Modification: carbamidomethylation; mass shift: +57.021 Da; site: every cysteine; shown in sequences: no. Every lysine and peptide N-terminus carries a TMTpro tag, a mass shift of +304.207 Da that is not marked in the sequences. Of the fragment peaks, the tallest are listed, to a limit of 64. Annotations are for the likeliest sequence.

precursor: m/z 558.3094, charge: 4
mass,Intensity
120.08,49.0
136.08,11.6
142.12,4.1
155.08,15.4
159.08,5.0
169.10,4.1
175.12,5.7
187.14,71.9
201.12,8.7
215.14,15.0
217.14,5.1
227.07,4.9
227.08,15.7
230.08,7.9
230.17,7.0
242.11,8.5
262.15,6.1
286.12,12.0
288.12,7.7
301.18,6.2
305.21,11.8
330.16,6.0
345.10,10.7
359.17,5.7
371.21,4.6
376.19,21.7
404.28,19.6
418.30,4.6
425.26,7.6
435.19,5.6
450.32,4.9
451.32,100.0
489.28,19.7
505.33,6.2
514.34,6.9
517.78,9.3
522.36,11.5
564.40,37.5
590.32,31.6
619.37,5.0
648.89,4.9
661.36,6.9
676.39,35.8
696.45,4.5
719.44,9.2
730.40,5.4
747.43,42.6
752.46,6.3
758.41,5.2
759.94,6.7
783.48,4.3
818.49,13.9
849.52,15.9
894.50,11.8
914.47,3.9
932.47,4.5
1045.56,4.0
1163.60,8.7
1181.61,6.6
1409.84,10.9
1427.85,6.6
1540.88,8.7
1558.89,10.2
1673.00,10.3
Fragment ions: y1 (451.32); y2 (564.40); y4 (752.46); y5 (849.52); y5^2 (425.26); b1 (404.28); b2 (505.33); b3 (619.37); b4 (676.39); b5 (747.43); b6 (894.50); b9 (1181.61); b5-NH3 (730.40); b9-H2O (1163.60); a5 (719.44); internal PG (155.08); internal TG (159.08); internal IS (201.12); internal SPG (242.11); internal PGM (286.12); internal TGE (288.12); internal EIS (330.16); internal FTGE (435.19); imm F (120.08); intact tag (305.21)
Peptide call: VTNGAFTGEISPGMIK [90%]
Molecular formula: C87[13C]14H166N20[15N]4O29S
Monoisotopic mass: 2229.2324 Da
Explained intensity: 53%
Cleavages seen: 11 of 15
Stretches of unproven order: T7-E9, I10-S11, G13-M14

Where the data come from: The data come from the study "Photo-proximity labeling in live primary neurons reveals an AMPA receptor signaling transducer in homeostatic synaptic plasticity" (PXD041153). The origin of the sample is Rattus norvegicus. The sample: material: primary neurons. Enzymatic digestion was performed using trypsin. The data come from Orbitrap Exploris 480. The peak lists were processed by MaxQuant, which moves fragments of known charge to their 1+ m/z.